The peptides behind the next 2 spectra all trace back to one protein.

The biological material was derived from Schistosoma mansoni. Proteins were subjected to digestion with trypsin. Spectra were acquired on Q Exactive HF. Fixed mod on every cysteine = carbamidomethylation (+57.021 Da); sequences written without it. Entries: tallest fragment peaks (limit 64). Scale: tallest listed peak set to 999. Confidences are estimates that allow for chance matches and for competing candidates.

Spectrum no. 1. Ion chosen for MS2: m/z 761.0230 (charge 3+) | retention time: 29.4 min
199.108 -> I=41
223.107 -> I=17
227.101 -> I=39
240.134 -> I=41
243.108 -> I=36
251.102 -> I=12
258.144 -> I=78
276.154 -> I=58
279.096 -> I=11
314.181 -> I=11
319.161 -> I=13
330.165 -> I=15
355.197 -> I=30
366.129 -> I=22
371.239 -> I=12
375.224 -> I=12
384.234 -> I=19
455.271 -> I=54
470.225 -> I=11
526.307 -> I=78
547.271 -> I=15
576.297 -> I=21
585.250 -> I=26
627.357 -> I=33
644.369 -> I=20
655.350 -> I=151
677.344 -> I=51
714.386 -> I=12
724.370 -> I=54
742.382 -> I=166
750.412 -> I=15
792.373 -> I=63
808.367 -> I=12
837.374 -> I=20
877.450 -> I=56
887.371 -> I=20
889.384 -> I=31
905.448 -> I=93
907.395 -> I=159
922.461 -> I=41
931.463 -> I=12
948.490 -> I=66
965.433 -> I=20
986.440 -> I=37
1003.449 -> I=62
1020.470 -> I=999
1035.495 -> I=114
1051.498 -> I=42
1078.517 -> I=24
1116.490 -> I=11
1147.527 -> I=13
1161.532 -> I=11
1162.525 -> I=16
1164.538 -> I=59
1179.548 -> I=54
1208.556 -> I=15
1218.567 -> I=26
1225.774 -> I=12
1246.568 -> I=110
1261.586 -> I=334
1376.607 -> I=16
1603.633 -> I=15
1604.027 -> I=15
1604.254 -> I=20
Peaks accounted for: internal-PE-CO = 199.108, internal-SY-CO = 223.107, internal-PE = 227.101, internal-SY = 251.102, y2-H2O = 258.144, y2 = 276.154, internal-YD = 279.096, internal-PEK = 355.197, internal-SYD = 366.129, y3 = 375.224, b4 = 384.234, b5 = 455.271, internal-DPEK = 470.225, b6 = 526.307, y5 = 576.297, internal-PEKDD = 585.250, a7 = 627.357, b7 = 655.350, y6 = 677.344, a8 = 714.386, b8-H2O = 724.370, b8 = 742.382, y7 = 792.373, a9 = 877.450, y8-H2O = 889.384, b9 = 905.448, y8 = 907.395, b19²⁺ = 1003.449, b10 = 1020.470, y9 = 1035.495, y10 = 1164.538, a12 = 1218.567, b12 = 1246.568, y11 = 1261.586, y12 = 1376.607
Sequence: RAGVAAESYDPEKDDTSNVEK (prob. 0.99)

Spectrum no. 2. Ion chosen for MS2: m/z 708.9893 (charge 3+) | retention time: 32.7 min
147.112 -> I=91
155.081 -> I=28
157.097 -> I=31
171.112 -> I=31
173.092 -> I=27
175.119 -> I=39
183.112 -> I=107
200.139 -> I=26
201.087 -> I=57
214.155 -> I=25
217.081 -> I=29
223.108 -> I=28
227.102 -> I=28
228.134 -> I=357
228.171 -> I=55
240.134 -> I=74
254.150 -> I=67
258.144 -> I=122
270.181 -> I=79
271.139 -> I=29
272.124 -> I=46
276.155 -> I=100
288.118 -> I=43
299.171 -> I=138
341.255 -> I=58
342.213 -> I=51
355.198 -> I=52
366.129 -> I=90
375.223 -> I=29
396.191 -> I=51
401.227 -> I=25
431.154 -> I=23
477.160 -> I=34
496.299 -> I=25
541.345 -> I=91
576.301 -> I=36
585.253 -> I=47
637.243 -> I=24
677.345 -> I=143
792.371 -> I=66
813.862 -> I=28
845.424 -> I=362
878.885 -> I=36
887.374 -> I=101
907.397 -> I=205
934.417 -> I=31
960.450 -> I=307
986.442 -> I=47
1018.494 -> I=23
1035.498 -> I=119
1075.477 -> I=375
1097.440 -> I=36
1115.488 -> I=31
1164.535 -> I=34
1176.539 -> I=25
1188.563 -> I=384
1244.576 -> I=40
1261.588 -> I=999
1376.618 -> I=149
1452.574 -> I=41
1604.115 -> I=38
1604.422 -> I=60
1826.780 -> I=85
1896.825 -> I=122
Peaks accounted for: y1 = 147.112, internal-GV = 157.097, internal-VA = 171.112, internal-AE-CO = 173.092, a3 = 200.139, internal-AE = 201.087, internal-ES = 217.081, internal-PE = 227.102, b3 = 228.134, y2-H2O = 258.144, internal-AAE = 272.124, y2 = 276.155, internal-AES = 288.118, b4 = 299.171, internal-PEK = 355.198, internal-SYD = 366.129, y3 = 375.223, y5 = 576.301, internal-PEKDD = 585.253, y6 = 677.345, y7 = 792.371, y14²⁺ = 813.862, y8 = 907.397, y9 = 1035.498, y10 = 1164.535, y11 = 1261.588, y12 = 1376.618, y16 = 1826.780
Sequence: AGVAAESYDPEKDDTSNVEK (prob. 0.99)

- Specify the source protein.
  cAMP-dependent protein kinase type II regulatory subunit (G4LV34).

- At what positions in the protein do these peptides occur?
  RAGVAAESYDPEKDDTSNVEK (77-97), AGVAAESYDPEKDDTSNVEK (78-97).

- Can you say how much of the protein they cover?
  The peptides include 21 of the 378 residues of the protein (6%).